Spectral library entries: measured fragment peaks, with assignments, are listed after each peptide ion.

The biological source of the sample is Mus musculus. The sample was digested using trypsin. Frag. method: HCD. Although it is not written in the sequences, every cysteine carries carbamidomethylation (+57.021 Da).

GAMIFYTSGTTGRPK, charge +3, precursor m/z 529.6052
110.072=22%
120.081=53% [imm. F]
129.102=44% [y1-H2O]
130.086=19% [y1-NH3]
136.076=51% [imm. Y]
147.113=39% [y1]
175.119=31%
177.102=16%
216.049=20%
217.137=43%
233.165=23%
235.120=25%
245.153=18%
246.158=20%
252.134=25%
260.106=28% [b3]
260.196=26%
261.159=19%
270.146=24%
283.144=42%
285.181=28%
311.139=17%
328.232=27%
379.719=18%
428.240=49%
452.747=17% [y9++]
485.286=45%
511.324=100%
512.318=47%
522.306=21%
534.276=17% [y10++]
558.338=17% [y5]
607.812=28% [y11++]
621.372=32%
633.298=19%
716.404=30% [y7]
758.426=17%
803.437=49% [y8]
904.483=58% [y9]
1067.551=22% [y10]
Estimated confidence: very high

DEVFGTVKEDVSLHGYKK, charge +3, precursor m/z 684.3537
147.113=21% [y1]
175.119=19%
183.149=9%
201.123=12% [TV internal]
217.081=45% [a2]
221.084=13%
225.042=12%
226.118=9%
239.095=21%
245.076=100% [b2]
284.186=13%
299.062=14%
341.017=10%
344.145=25% [b3]
355.069=48%
359.028=76%
429.088=71%
470.762=16%
471.267=19%
485.283=11%
495.293=15% [y4]
632.352=15% [y5]
652.365=14%
742.414=10%
780.922=31% [y14++]
781.415=35%
823.395=9%
832.471=14% [y7]
845.456=14% [y15-H2O++]
854.457=64% [y15++]
855.478=34%
856.502=12%
903.991=22% [y16++]
904.983=11%
940.522=26%
954.573=22%
981.545=12%
1046.542=10%
1175.607=14% [y10]
1303.686=9% [y11]
Estimated confidence: very high

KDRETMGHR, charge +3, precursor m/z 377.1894
84.081=99% [imm. K-NH3]
102.055=16% [imm. E]
104.053=13% [imm. M]
110.071=30% [imm. H]
129.102=35%
130.086=10%
147.112=21%
155.081=31%
161.961=15%
166.061=14%
173.092=11%
175.119=87% [y1]
181.108=29%
183.077=17%
192.077=33%
204.134=10%
209.103=100%
229.100=41%
276.630=11%
287.953=11%
303.213=30%
307.150=12% [b5-NH3++]
322.187=15%
341.703=86%
343.184=10%
351.169=12%
352.171=17% [y3-NH3]
359.141=28%
359.191=22%
369.200=57% [y3]
371.514=60% [parent-NH3+++]
432.256=29%
443.717=23% [y7++]
481.212=13%
492.227=13% [y8-H2O++]
492.720=10% [y8-NH3++]
500.240=15% [y4]
501.233=79% [y8++]
545.340=98%
552.250=20%
Estimated confidence: very high